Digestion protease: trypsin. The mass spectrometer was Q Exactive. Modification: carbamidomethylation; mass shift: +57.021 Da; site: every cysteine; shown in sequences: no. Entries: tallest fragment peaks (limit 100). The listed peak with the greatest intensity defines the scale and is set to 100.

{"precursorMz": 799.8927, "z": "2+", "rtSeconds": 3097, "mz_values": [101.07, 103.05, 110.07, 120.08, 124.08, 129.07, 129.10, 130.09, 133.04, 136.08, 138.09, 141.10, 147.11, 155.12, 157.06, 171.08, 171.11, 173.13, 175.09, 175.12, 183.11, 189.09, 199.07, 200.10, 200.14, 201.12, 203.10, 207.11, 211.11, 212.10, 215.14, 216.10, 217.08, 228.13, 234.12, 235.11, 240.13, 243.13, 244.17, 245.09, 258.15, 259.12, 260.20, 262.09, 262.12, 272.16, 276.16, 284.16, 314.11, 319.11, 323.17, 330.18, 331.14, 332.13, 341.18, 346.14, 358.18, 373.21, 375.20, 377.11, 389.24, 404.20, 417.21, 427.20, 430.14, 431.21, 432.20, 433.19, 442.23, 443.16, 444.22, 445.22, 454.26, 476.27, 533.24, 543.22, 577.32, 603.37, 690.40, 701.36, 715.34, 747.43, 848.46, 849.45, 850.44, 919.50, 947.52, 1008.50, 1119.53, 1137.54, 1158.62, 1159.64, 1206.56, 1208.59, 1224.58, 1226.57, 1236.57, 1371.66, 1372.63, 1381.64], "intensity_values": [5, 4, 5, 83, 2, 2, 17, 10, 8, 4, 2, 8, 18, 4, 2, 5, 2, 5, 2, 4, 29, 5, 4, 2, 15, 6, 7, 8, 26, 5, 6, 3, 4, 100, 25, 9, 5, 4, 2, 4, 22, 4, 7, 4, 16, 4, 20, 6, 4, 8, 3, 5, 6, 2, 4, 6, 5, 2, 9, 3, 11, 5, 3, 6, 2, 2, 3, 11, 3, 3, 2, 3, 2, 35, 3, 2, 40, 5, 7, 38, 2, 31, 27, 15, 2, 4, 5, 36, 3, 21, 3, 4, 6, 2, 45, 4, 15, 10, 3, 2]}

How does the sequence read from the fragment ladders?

Precursor (2+) at m/z 799.8927: neutral mass 1597.771 Da.

From a start of water plus a proton (19.018), the y ions read from the C-terminal end:
y1 147.11: +128.09 = K
y2 276.16: +129.05 = E
y3 389.24: +113.08 = L/I
y4 476.27: +87.03 = S
y5 577.32: +101.05 = T
y6 690.40: +113.08 = L/I
y7 747.43: +57.03 = G
y9 1008.50: +261.07 = possibly C(+57.02) + T, or M(+15.99) + N
y10 1137.54: +129.04 = E
y11 1224.58: +87.04 = S
y12 1371.66: +147.08 = F
Final y -> MH+: 227.12 = possibly L/I + N, or Q + V

b fragments, read from the N-terminus, starting with one proton (1.007):
b2 228.13: +227.12 = possibly A + R, or L/I + N, or Q + V
b3 375.20: +147.07 = F

Combined: <227.12>FSE<261.07>GLTSLEK. These steps give only the mass of each gap. L = Leu or Ile.

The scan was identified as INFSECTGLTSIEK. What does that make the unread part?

227.12 = IN (calculated 227.127)
261.07 = C(+57.02)T (calculated 261.078)
Calculated mass 1597.766 Da; observed 1597.771 Da.

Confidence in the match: very high, 99%
Peak annotations: imm. F 120.08, y1-H2O 129.10, y1-NH3 130.09, imm. C(cam) 133.04, y1 147.11, TS-H2O internal 171.08, GL internal 171.11, SI-CO internal 173.13, SI-H2O internal 183.11, TS internal 189.09, SE-H2O internal 199.07, a2 200.14, SI internal 201.12, FS-CO internal 207.11, b2-NH3 211.11, LT internal 215.14, SE internal 217.08, b2 228.13, NF-CO internal 234.12, FS internal 235.11, IE internal 243.13, y2-H2O 258.15, CT internal 262.09, NF internal 262.12, TGL internal 272.16, y2 276.16, CTG internal 319.11, b3-NH3 358.18, TGLT internal 373.21, b3 375.20, SEC internal 377.11, y3 389.24, TSIE internal 431.21, CTGL internal 432.20, b4-H2O 444.22, y4 476.27, y5 577.32, y6 690.40, y7 747.43, y9 1008.50, y10-H2O 1119.53, y10 1137.54, y11 1224.58, y12 1371.66